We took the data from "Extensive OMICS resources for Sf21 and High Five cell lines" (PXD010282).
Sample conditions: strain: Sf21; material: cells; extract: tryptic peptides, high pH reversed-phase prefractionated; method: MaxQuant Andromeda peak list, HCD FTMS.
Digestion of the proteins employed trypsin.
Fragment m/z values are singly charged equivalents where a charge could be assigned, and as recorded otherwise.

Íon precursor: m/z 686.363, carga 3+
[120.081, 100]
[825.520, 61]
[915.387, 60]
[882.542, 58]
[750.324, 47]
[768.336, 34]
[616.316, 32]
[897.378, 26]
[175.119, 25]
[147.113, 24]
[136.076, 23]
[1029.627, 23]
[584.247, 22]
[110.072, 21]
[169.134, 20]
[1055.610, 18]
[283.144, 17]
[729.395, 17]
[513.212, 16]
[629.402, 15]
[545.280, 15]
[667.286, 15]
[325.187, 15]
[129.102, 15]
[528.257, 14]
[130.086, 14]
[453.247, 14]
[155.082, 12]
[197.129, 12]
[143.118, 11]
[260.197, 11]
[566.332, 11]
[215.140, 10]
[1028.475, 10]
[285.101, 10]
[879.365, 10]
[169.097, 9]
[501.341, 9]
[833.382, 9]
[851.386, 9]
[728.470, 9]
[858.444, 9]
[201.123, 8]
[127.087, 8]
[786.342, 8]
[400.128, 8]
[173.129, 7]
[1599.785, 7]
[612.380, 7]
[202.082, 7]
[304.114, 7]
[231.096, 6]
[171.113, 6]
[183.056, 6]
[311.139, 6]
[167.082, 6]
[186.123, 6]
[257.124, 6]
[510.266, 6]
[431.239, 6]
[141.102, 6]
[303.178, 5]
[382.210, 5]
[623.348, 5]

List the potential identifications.
HM(+15.99)DIATTEIFGPVQQILK, very high

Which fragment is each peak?
y1 147.113
y2 260.197
y4 501.341
y5 629.402
y6 728.470
y7 825.520
y8 882.542
b2 285.101
b3 400.128
b4 513.212
b5 584.247
b7 786.342
b8 915.387
b9 1028.475
y1-H2O 129.102
y1-NH3 130.086
y5-NH3 612.380
b6-H2O 667.286
b7-H2O 768.336
b8-CH4SO 851.386
b8-H2O 897.378
internal-GP-CO 127.087
internal-GP 155.082
internal-PV-CO 169.134
internal-PV 197.129
internal-TE 231.096
internal-QQ 257.124
internal-PVQ 325.187
internal-GPVQ 382.210
internal-PVQQ 453.247
internal-PVQQI 566.332
Imm-H 110.072
Imm-F 120.081

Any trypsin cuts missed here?
It has none.

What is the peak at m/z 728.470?
m/z 728.470 is due to y6, that is, the last 6 residues (VQQILK), charge 1+.

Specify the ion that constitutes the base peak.
m/z 120.081 represents Imm-F, namely the immonium ion of phenylalanine.

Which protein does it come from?
Aldehyde dehydrogenase, mitochondrial (LOC118273932, A0A2H1VQY3, Spodoptera frugiperda), residues 401 to 418.